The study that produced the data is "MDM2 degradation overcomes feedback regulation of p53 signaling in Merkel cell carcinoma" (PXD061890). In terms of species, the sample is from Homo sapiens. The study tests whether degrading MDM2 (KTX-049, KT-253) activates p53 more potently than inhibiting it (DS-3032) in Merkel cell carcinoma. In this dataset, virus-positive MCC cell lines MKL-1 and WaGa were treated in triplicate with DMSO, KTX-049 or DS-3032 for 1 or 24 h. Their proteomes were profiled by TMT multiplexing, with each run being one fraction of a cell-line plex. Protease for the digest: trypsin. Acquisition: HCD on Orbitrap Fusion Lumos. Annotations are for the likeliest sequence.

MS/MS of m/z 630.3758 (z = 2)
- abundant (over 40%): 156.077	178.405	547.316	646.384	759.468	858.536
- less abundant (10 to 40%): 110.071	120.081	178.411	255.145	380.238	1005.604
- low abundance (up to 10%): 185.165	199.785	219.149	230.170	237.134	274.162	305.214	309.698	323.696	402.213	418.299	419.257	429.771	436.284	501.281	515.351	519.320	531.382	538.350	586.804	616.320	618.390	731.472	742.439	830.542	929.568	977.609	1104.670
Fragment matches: {"156.077": "y1", "255.145": "y2", "402.213": "y3", "501.281": "y4", "419.257": "b1", "547.316": "b2", "646.384": "b3", "759.468": "b4", "858.536": "b5", "1005.604": "b6", "1104.670": "b7", "237.134": "y2-H2O", "742.439": "b4-NH3", "519.320": "a2", "618.390": "a3", "731.472": "a4", "830.542": "a5", "977.609": "a6", "110.071": "immonium H", "120.081": "immonium F", "305.214": "tag ion"}
Candidate sequences:
1. [TMTpro]-NQVLVFVH: confident, 99%
Modifications: a TMTpro tag on the N-terminus; Calculated monoisotopic mass: 1258.7358 Da; Backbone bonds with an ion: 7 of 7; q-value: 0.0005; Protein: U5 small nuclear ribonucleoprotein 200 kDa helicase (SNRNP200, O75643); Residues: 719-726; Observed mass: 1258.737 Da; Termini: one end was not made by the enzyme; Stretches of unproven order: none